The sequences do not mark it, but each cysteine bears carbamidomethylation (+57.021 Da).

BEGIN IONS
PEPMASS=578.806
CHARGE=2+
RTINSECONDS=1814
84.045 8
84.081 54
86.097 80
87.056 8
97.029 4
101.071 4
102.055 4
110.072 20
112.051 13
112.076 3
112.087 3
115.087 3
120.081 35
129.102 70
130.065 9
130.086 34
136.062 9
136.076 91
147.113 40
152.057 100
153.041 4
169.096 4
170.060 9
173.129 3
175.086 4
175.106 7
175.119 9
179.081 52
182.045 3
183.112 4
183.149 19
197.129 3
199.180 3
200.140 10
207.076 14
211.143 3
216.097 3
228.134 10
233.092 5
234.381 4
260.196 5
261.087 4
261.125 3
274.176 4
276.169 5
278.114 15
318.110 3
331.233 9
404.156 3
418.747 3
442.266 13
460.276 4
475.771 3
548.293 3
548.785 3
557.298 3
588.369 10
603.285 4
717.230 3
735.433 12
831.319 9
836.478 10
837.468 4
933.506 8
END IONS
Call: [+43.0058]-YNTFKEALK (firm)
Modified residues: carbamylation on the N-terminus
Formula: C53H81N13O16
Matched intensity: 64%
Order not fixed by the main ion series: none
Fragment assignments: 147.113 = y1, 260.196 = y2, 331.233 = y3, 460.276 = y4, 588.369 = y5, 735.433 = y6, 836.478 = y7, 418.747 = y7^2, 475.771 = y8^2, 207.076 = b1, 129.102 = y1-H2O, 130.086 = y1-NH3, 442.266 = y4-H2O, 933.506 = y8-NH3, 404.156 = b3-H2O, 179.081 = a1, 216.097 = int NT, 276.169 = int FK, 84.045 = immonium E-H2O, 84.081 = immonium K-NH3, 86.097 = immonium L/I, 87.056 = immonium N, 102.055 = immonium E, 120.081 = immonium F, 136.076 = immonium Y

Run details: Biological source: Homo sapiens. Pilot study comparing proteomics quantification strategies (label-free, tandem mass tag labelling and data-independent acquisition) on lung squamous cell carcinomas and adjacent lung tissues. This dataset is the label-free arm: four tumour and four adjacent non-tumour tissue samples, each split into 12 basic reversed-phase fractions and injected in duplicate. Experimental condition: material: lung tissue; clinical group: adjacent non-tumor lung; method: label-free LC-MS/MS, Q Exactive, basic reversed-phase fractionation; fraction: bRPLC fraction 05. Cleavage enzyme: trypsin. These are HCD spectra.